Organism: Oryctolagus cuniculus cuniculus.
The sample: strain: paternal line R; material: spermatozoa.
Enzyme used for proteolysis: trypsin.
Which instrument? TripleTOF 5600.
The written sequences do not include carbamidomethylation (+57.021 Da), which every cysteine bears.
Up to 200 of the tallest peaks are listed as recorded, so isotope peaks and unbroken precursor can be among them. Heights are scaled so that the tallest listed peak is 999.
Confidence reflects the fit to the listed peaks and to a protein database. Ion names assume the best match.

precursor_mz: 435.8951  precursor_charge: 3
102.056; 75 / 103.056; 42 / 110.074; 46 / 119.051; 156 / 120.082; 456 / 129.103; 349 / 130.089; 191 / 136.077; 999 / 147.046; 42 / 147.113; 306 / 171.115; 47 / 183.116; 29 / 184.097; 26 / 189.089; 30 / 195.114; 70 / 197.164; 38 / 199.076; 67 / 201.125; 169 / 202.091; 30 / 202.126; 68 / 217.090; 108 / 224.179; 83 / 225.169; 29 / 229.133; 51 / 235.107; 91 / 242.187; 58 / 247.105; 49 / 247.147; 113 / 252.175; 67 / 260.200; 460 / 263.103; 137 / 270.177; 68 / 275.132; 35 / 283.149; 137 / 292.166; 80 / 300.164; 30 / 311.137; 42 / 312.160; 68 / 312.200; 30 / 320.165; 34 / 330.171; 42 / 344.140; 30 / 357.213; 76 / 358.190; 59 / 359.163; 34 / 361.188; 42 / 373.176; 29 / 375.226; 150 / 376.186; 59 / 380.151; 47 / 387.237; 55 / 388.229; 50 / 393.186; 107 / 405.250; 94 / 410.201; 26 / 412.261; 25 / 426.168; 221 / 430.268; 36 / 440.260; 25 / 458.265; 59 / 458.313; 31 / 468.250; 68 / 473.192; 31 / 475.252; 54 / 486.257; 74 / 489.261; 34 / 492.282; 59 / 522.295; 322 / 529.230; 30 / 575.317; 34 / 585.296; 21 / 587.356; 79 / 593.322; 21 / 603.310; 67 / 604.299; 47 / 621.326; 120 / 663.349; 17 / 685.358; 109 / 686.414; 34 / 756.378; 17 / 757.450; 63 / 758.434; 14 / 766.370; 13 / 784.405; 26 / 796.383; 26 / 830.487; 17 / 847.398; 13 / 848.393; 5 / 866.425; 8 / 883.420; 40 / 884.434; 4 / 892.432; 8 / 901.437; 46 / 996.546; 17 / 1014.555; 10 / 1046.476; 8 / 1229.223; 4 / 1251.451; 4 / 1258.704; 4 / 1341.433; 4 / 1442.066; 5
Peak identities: 147.11 (y1 +K); 260.20 (y2 +I); 375.23 (y3 +D); 522.30 (y4 +F); 685.36 (y5 +Y); 901.44 (y7 +SE); 292.17 (b2 +YK); 405.25 (b3 +L); 492.28 (b4 +S); 621.33 (b5 +E); 1046.48 (b8 +YFD); 129.10 (y1-H2O); 130.09 (y1-NH3); 242.19 (y2-H2O); 357.21 (y3-H2O); 796.38 (y6-H2O); 883.42 (y7-H2O); 387.24 (b3-H2O); 388.23 (b3-NH3); 475.25 (b4-NH3); 603.31 (b5-H2O); 604.30 (b5-NH3); 766.37 (b6-H2O); 201.13 (int(LS)); 235.11 (int(FD-CO)); 263.10 (int(FD)); 376.19 (int(FDI)); 426.17 (int(YFD)); 458.27 (int(KLSE)); 102.06 (imm E); 120.08 (imm F); 136.08 (imm Y)
Candidates:
* YKLSEYFDIK (confidence 0.99)
Elemental formula: C63H92N12O18 | Precursor error: -1.4 ppm | Intensity explained: 64% | Bonds covered: 8 of 9 | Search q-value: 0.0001 | Protein: Sperm equatorial segment protein 1 (SPESP1, G1TZA8) | Observed mass: 1304.663 Da